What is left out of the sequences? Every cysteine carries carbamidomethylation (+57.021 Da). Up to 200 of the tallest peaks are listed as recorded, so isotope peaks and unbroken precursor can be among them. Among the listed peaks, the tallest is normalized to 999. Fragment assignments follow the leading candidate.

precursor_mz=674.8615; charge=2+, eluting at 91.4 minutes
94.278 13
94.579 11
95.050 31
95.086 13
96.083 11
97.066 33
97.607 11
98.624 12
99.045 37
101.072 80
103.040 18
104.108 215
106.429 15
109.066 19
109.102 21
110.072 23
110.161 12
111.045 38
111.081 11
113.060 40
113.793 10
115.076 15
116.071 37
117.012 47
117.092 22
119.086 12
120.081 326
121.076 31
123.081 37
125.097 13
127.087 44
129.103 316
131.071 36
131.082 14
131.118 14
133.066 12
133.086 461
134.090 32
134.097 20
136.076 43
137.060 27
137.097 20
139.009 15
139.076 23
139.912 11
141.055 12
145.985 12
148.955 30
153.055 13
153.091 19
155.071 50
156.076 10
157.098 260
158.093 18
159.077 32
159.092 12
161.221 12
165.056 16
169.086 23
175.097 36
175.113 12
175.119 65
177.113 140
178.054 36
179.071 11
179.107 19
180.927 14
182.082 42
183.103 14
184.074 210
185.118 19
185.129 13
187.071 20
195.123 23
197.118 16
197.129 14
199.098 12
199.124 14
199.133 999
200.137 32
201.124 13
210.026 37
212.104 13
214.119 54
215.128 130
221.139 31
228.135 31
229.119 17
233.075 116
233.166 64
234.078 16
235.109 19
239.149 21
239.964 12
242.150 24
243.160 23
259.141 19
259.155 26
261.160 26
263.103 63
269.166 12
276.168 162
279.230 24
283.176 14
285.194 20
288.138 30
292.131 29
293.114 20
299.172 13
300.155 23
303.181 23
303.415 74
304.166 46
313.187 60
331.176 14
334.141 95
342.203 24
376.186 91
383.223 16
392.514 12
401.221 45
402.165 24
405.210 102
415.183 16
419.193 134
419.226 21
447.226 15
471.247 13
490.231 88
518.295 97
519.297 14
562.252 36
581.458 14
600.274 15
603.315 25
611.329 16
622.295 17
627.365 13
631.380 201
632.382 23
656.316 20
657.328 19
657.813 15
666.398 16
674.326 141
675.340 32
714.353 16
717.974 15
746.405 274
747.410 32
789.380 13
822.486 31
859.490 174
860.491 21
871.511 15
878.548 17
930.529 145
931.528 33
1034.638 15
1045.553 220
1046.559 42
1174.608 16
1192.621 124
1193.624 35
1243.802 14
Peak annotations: 175.119 y1; 276.168 y2; 405.210 y3; 518.295 y4; 631.380 y5; 746.405 y6; 859.490 y7; 930.529 y8; 1045.553 y9; 1192.621 y10; 157.098 b1; 304.166 b2; 419.193 b3; 490.231 b4; 603.315 b5; 1174.608 b10; 158.093 y1-NH3; 259.141 y2-NH3; 129.103 a1; 300.155 internal DAL; 334.141 internal FDA; 342.203 internal LDL; 415.183 internal DALD; 447.226 internal FDAL; 471.247 internal DLLE; 120.081 Imm-F; 519.297 y4 isotope; 632.382 y5 isotope; 747.410 y6 isotope; 860.491 y7 isotope; 931.528 y8 isotope; 1046.559 y9 isotope; 1193.624 y10 isotope
Sequences that fit: {"[Carbamyl]-LFDALDLLETR": "90%"}
Formula: C60H97N15O20; Precursor mass error: +3.7 ppm; Share of listed intensity explained: 37%; Bond coverage: 10 of 10; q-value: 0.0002; Source protein: Glutathionyl-hydroquinone reductase YqjG (yqjG, A0A0S4KQZ2); Position in protein: 200-210; Precursor neutral mass: 1347.708 Da; Residues whose order the peaks leave open: none

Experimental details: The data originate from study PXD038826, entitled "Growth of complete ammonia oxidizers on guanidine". Sample species: Candidatus Nitrospira inopinata. The peptides come from proteins digested with trypsin. Instrument = Q Exactive HF; fragmentation = HCD.